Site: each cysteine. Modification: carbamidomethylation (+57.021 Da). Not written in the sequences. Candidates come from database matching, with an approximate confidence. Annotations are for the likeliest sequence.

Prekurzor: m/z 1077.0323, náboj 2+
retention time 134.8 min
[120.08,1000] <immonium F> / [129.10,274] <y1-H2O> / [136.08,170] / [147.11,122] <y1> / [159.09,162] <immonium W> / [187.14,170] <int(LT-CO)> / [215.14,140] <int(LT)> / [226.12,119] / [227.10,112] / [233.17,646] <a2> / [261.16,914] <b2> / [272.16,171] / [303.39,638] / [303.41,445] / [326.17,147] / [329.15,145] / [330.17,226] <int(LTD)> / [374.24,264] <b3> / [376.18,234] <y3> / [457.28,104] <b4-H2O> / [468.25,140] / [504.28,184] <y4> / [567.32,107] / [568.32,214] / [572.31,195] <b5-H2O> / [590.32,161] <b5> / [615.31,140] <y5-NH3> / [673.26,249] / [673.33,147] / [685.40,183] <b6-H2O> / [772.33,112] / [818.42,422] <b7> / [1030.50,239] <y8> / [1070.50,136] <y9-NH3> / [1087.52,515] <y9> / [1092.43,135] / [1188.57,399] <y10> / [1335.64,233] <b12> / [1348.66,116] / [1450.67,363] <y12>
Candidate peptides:
1. FLLTDLDFTGPDWQKDNK 98%
Mods: none; Molecular formula: C99H145N23O31; Matched intensity: 70%; Bonds covered: 12 of 17; From protein: Cellular repressor of E1A-stimulated genes CREG (CREG, O76804); Protein positions: 95-112; Organism: Drosophila melanogaster; Neutral mass: 2152.050 Da

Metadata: Sampled organism(s): Drosophila melanogaster. Enzymatic digestion was performed using trypsin. How were the ions fragmented? By HCD.